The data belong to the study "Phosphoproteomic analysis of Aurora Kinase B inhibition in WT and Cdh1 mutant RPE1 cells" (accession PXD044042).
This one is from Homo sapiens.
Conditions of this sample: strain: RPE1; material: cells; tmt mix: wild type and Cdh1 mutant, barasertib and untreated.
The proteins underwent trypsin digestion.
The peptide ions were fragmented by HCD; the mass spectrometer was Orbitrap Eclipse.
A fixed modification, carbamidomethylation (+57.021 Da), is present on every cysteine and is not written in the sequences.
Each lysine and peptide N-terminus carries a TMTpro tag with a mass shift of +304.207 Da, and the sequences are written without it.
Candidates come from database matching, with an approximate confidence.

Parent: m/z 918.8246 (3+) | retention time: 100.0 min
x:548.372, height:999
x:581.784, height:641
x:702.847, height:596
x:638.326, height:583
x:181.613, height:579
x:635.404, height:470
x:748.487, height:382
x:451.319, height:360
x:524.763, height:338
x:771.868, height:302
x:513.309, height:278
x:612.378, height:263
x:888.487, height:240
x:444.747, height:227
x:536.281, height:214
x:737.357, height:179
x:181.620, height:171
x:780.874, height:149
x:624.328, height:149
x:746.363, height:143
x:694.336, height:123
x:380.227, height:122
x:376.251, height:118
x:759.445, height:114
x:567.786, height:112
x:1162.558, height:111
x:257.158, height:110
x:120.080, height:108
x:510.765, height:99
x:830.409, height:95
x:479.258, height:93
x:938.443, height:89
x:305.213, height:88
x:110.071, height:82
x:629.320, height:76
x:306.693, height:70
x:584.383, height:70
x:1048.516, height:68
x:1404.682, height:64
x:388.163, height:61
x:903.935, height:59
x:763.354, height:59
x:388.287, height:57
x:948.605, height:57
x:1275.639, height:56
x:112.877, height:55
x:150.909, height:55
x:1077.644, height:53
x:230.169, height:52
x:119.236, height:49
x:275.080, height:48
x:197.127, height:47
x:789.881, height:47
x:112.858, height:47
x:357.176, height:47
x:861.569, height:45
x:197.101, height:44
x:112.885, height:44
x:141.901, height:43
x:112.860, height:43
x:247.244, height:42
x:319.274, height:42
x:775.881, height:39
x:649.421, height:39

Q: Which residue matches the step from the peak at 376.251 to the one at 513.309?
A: The spacing of 137.058 matches histidine (H), whose residue mass is 137.059.

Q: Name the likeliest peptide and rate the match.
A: AHVFECNLESSVESIISPK
Confidence: 99%

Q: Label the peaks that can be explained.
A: 548.372 -> y(2) | 581.784 -> b(7)(2+) | 702.847 -> b(9)(2+) | 638.326 -> b(8)(2+) | 635.404 -> y(3) | 748.487 -> y(4) | 451.319 -> y(1) | 524.763 -> b(6)(2+) | 513.309 -> b(2) | 612.378 -> b(3) | 888.487 -> b(5) | 444.747 -> b(5)(2+) | 737.357 -> b(10)-18(2+) | 780.874 -> b(11)-18(2+) | 746.363 -> b(10)(2+) | 694.336 -> b(9)-17(2+) | 380.227 -> b(4)(2+) | 376.251 -> b(1) | 759.445 -> b(4) | 1162.558 -> b(7) | 257.158 -> b(2)(2+) | 120.080 -> Imm-F | 830.409 -> b(12)-18(2+) | 938.443 -> b(14)-18(2+) | 305.213 -> intact tag | 110.071 -> Imm-H | 629.320 -> b(8)-18(2+) | 306.693 -> b(3)(2+) | 584.383 -> a(3) | 1048.516 -> b(6) | 1404.682 -> b(9) | 388.163 -> internal CNL | 903.935 -> b(13)(2+) | 948.605 -> y(6) | 1275.639 -> b(8) | 1077.644 -> y(7) | 275.080 -> internal CN | 789.881 -> b(11)(2+) | 357.176 -> internal NLE | 861.569 -> y(5)

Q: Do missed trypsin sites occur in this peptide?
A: No, none.

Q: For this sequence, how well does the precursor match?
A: With a calculated m/z of 918.8258, the error comes to -1.3 ppm.